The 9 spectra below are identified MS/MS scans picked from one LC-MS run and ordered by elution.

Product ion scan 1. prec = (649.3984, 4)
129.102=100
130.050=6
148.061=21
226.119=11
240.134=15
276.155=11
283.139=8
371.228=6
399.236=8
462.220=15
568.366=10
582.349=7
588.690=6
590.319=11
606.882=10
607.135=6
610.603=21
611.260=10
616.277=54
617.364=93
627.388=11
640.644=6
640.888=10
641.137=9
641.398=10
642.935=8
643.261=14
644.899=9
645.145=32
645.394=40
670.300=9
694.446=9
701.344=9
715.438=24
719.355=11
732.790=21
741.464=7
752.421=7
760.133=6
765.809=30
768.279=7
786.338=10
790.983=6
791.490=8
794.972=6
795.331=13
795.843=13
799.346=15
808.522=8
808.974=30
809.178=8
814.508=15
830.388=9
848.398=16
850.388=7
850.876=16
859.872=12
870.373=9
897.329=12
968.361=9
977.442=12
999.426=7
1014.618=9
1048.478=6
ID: GNKVDIKDRKVKAKSIVFHRKK - 0.90
Precursor mass error: -0.4 ppm
Bonds covered: 7 of 21
Protein match: GTP-binding nuclear protein Ran (RAN, P62826)
Residues: 121-142
Ion assignments: {"568.366": "y4+", "715.438": "y5+", "814.508": "y6+", "1014.618": "y8+", "694.446": "y17+++", "732.790": "y18+++", "765.809": "y19+++", "399.236": "b4+", "790.983": "b14++", "627.388": "b17+++", "129.102": "y1-H2O+", "283.139": "b3-NH3+", "644.899": "precursor-H2O++++", "645.145": "precursor-NH3++++", "645.394": "precursor-NH3++++ iso1", "791.490": "b14++ iso1"}

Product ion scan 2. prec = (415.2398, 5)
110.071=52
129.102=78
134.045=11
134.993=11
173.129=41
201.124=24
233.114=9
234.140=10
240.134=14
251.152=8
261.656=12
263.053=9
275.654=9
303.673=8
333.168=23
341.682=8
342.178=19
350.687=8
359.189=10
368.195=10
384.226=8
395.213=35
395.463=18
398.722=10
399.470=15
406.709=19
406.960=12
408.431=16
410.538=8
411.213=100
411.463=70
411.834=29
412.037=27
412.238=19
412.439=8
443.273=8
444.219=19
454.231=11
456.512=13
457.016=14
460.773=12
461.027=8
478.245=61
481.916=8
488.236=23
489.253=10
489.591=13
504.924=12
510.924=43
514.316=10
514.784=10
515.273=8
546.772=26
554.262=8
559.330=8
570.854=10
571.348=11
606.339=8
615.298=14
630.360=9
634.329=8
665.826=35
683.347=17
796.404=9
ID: KRAQSELAAHQKKILHVD - 0.90
Precursor mass error: -1.2 ppm
Bonds covered: 5 of 17
Protein match: Proteasome subunit alpha type-1 (PSMA1, P25786)
Residues: 50-67
Ion assignments: {"134.045": "y1+", "233.114": "y2+", "559.330": "y9++", "630.360": "y11++", "350.687": "b6++", "234.140": "b4-NH3++", "683.347": "b6-NH3+", "341.682": "b6-H2O++", "342.178": "b6-NH3++", "398.722": "b7-NH3++", "411.834": "precursor-NH3^5", "110.071": "H immonium", "412.037": "precursor-NH3^5 iso1", "412.238": "precursor-NH3^5 iso2", "412.439": "precursor-NH3^5 iso3"}

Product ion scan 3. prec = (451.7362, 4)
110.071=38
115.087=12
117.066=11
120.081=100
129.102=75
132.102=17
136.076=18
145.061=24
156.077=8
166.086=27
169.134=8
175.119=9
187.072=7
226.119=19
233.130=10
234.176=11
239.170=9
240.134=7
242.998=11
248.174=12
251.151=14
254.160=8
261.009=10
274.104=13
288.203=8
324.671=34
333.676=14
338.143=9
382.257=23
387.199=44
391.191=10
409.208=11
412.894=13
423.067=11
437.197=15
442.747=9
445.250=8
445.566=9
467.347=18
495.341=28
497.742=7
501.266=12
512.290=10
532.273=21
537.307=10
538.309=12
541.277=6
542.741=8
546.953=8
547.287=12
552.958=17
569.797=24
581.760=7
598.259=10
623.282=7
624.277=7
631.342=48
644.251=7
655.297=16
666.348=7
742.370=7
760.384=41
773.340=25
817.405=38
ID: RPKLPQTSDDEKKDF - 0.99
Precursor mass error: -0.3 ppm
Bonds covered: 9 of 14
Protein match: SRA stem-loop-interacting RNA-binding protein, mitochondrial (SLIRP, Q9GZT3)
Residues: 95-109
Ion assignments: {"166.086": "y1+", "409.208": "y3+", "537.307": "y4+", "666.348": "y5+", "333.676": "y5++", "391.191": "y6++", "542.741": "y9++", "655.297": "y11++", "437.197": "y11+++", "254.160": "b2+", "382.257": "b3+", "495.341": "b4+", "248.174": "b4++", "569.797": "b10++", "546.953": "b14+++", "324.671": "y5-H2O++", "598.259": "y10-NH3++", "239.170": "b4-H2O++", "467.347": "a4+", "501.266": "DEKK internal", "644.251": "PQTSDD internal", "120.081": "F immonium", "547.287": "b14+++ iso1"}
Probable co-eluting peptide: SGEVREDL, 2+, precursor 452.72. Ions: y1+ 132.102, b2+ 145.061, b3+ 274.104, y4+ 532.273, y5+ 631.342, y6+ 760.384, b7+ 773.340, y7+ 817.405

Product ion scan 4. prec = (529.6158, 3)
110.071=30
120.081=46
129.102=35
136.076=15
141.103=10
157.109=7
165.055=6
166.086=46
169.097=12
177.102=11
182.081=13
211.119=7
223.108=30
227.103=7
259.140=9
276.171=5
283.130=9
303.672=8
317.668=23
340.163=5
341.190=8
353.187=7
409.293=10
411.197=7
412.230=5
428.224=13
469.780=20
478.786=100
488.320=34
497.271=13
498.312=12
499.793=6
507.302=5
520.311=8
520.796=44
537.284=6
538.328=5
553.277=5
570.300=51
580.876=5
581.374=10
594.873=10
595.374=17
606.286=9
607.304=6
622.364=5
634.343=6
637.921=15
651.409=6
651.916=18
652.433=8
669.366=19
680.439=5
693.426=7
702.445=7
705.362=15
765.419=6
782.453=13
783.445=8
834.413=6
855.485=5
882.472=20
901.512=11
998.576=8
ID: PAVTQHAPYFKGTAV - 0.90
Precursor mass error: +0.2 ppm
Bonds covered: 4 of 14
Protein match: Thioredoxin-dependent peroxide reductase, mitochondrial (PRDX3, P30048)
Residues: 63-77
Ion assignments: {"882.472": "y8+", "169.097": "b2+", "497.271": "b5+", "317.668": "b6++", "705.362": "b7+", "353.187": "b7++", "141.103": "a2+", "110.071": "H immonium", "120.081": "F immonium", "136.076": "Y immonium"}
Probable co-eluting peptide: RGLQDVLRT, 2+, precursor 529.31. Ions: y4+ 488.320, b5+ 570.300, b6+ 669.366, b7+ 782.453, y8+ 901.512

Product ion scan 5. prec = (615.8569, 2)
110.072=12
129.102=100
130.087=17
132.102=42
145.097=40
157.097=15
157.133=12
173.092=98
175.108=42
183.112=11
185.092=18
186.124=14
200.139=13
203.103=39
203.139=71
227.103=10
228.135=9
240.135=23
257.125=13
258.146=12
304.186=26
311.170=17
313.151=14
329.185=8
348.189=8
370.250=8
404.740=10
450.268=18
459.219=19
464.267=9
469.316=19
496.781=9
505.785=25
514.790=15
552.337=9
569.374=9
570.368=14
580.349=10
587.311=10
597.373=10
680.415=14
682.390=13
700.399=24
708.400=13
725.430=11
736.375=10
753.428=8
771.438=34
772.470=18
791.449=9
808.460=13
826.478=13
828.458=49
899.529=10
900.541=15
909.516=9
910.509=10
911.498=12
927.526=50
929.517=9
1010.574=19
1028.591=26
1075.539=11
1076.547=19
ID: TTQQKLAGVTAL - 0.99
Precursor mass error: +1.1 ppm
Bonds covered: 9 of 11
Protein match: Acyl-protein thioesterase 1 (LYPLA1, O75608)
Residues: 131-142
Ion assignments: {"132.102": "y1+", "203.139": "y2+", "304.186": "y3+", "203.103": "b2+", "459.219": "b4+", "587.311": "b5+", "700.399": "b6+", "771.438": "b7+", "828.458": "b8+", "927.526": "b9+", "464.267": "b9++", "514.790": "b10++", "185.092": "b2-H2O+", "313.151": "b3-H2O+", "682.390": "b6-H2O+", "753.428": "b7-H2O+", "909.516": "b9-H2O+", "505.785": "b10-H2O++", "175.108": "a2+", "899.529": "a9+", "129.102": "GV-CO internal", "145.097": "TA-CO internal", "157.097": "GV internal", "173.092": "TA internal", "228.135": "AGV internal", "240.135": "GVT-H2O internal", "257.125": "QQ internal", "258.146": "GVT internal"}

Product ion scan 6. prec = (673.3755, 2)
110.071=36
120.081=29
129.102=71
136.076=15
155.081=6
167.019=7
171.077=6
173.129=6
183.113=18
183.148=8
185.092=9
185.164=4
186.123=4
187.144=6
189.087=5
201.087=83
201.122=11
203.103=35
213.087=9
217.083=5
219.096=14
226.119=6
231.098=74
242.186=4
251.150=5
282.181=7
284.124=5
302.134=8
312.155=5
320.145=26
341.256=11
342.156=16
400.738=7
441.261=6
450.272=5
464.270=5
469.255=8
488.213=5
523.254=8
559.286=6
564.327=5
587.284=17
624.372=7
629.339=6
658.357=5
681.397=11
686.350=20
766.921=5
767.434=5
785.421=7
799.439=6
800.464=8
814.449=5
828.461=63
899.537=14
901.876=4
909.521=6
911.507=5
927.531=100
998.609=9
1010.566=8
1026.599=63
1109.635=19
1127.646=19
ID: KLVGPEGFVVTEA - 0.90
Precursor mass error: +5.6 ppm
Bonds covered: 8 of 12
Protein match: C-1-tetrahydrofolate synthase, cytoplasmic (MTHFD1, P11586)
Residues: 657-669
Ion assignments: {"219.096": "y2+", "320.145": "y3+", "242.186": "b2+", "341.256": "b3+", "624.372": "b6+", "681.397": "b7+", "828.461": "b8+", "927.531": "b9+", "464.270": "b9++", "1026.599": "b10+", "1127.646": "b11+", "564.327": "b11++", "201.087": "y2-H2O+", "302.134": "y3-H2O+", "909.521": "b9-H2O+", "1109.635": "b11-H2O+", "800.464": "a8+", "899.537": "a9+", "998.609": "a10+", "155.081": "GP internal", "173.129": "VT-CO internal", "183.113": "VT-H2O internal", "201.122": "VT internal", "203.103": "TE-CO internal", "213.087": "TE-H2O internal", "231.098": "TE internal", "284.124": "GPE internal", "120.081": "F immonium"}

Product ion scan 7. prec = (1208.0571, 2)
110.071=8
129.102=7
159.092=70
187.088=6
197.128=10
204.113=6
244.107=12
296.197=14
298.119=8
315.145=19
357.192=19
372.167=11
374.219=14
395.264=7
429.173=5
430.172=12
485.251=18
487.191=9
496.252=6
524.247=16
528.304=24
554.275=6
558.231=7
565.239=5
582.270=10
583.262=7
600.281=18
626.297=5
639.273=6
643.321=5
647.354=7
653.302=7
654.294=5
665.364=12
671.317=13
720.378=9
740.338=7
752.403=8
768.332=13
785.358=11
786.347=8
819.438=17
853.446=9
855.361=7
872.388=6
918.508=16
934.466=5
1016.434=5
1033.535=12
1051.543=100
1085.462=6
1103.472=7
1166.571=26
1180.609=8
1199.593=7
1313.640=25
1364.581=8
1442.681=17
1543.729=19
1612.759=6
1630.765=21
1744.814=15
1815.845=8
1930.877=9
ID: LGWQDANSTEFDPTTSHPVVVD - 0.99
Precursor mass error: -1.2 ppm
Bonds covered: 13 of 21
Protein match: CTP synthase 1 (CTPS1, P17812)
Residues: 414-435
Ion assignments: {"528.304": "y5+", "665.364": "y6+", "853.446": "y8+", "1051.543": "y10+", "1166.571": "y11+", "1313.640": "y12+", "1442.681": "y13+", "1543.729": "y14+", "1630.765": "y15+", "1744.814": "y16+", "1815.845": "y17+", "1930.877": "y18+", "357.192": "b3+", "485.251": "b4+", "600.281": "b5+", "671.317": "b6+", "785.358": "b7+", "872.388": "b8+", "1364.581": "b12+", "647.354": "y6-H2O+", "1033.535": "y10-H2O+", "1612.759": "y15-H2O+", "582.270": "b5-H2O+", "653.302": "b6-H2O+", "654.294": "b6-NH3+", "768.332": "b7-NH3+", "855.361": "b8-NH3+", "1085.462": "b10-NH3+", "643.321": "a6+", "197.128": "PV internal", "244.107": "GW internal", "296.197": "PVV internal", "315.145": "WQ internal", "372.167": "GWQ internal", "395.264": "PVVV internal", "429.173": "QDAN internal", "430.172": "WQD internal", "487.191": "GWQD internal", "524.247": "PTTSH internal", "110.071": "H immonium", "159.092": "W immonium"}

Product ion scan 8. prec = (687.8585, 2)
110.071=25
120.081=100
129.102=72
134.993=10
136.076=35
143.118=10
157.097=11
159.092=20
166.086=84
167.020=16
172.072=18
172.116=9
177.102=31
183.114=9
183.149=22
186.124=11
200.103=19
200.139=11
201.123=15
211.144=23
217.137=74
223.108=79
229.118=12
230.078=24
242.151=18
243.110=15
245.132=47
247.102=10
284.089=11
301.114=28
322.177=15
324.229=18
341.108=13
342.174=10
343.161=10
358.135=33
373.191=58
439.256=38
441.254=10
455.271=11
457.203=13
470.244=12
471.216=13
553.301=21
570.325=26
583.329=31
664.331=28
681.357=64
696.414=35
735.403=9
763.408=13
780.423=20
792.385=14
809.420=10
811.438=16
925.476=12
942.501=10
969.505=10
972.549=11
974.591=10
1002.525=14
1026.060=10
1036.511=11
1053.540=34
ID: MLQPLLDNQVGF - 0.99
Precursor mass error: +0.8 ppm
Bonds covered: 10 of 11
Protein match: Proteasome subunit beta type-1 (PSMB1, P20618)
Residues: 172-183
Ion assignments: {"166.086": "y1+", "223.108": "y2+", "322.177": "y3+", "792.385": "y7+", "1002.525": "y9+", "245.132": "b2+", "373.191": "b3+", "470.244": "b4+", "583.329": "b5+", "696.414": "b6+", "811.438": "b7+", "925.476": "b8+", "1053.540": "b9+", "1036.511": "b9-NH3+", "217.137": "a2+", "129.102": "VG-CO internal", "157.097": "VG internal", "183.149": "PL-CO internal", "201.123": "LD-CO internal", "211.144": "PL internal", "229.118": "LD internal", "230.078": "DN internal", "242.151": "LQ internal", "243.110": "NQ internal", "324.229": "PLL internal", "342.174": "NQV internal", "343.161": "LDN internal", "358.135": "DNQ internal", "439.256": "PLLD internal", "457.203": "DNQV internal", "553.301": "PLLDN internal", "681.357": "PLLDNQ internal", "120.081": "F immonium"}

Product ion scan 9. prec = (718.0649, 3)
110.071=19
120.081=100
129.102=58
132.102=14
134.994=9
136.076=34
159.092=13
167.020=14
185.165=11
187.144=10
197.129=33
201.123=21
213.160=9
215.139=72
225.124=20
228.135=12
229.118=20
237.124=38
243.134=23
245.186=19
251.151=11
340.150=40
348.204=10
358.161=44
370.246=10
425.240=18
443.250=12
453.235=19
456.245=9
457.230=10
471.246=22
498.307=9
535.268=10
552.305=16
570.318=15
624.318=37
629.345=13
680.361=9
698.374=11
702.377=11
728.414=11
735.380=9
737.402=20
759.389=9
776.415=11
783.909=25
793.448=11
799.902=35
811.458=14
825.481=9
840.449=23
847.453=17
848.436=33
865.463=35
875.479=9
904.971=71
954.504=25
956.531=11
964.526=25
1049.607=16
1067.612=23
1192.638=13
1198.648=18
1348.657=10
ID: LPHILDTGAAGRNSYLEVLL - 0.90
Precursor mass error: +1.9 ppm
Bonds covered: 7 of 19
Protein match: Protein disulfide-isomerase A6 (PDIA6, Q15084)
Residues: 302-321
Ion assignments: {"132.102": "y1+", "245.186": "y2+", "348.204": "b3+", "702.377": "b14++", "783.909": "b15++", "840.449": "b16++", "904.971": "b17++", "954.504": "b18++", "110.071": "H immonium", "136.076": "Y immonium"}
Probable co-eluting peptide: EIDLVQIKQMFA, 2+, precursor 717.89. Ions: y2+ 237.124, b2+ 243.134, b3+ 358.161, b4+ 471.246, b5+ 570.318, y5+ 624.318, b6+ 698.374, y6+ 737.402, b7+ 811.458, y7+ 865.463, y8+ 964.526, b9+ 1067.612, y10+ 1192.638, b10+ 1198.648

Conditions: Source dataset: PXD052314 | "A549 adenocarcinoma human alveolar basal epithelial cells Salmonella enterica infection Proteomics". Species listed for the study: Escherichia coli and Homo sapiens. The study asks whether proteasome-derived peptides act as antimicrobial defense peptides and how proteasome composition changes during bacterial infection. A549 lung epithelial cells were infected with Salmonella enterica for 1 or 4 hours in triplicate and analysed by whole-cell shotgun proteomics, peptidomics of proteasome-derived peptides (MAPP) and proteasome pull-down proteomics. Sample details: strain: A549; material: cells. Measurement was carried out with no protease digestion. Data were collected with HCD fragmentation on Orbitrap Exploris 480.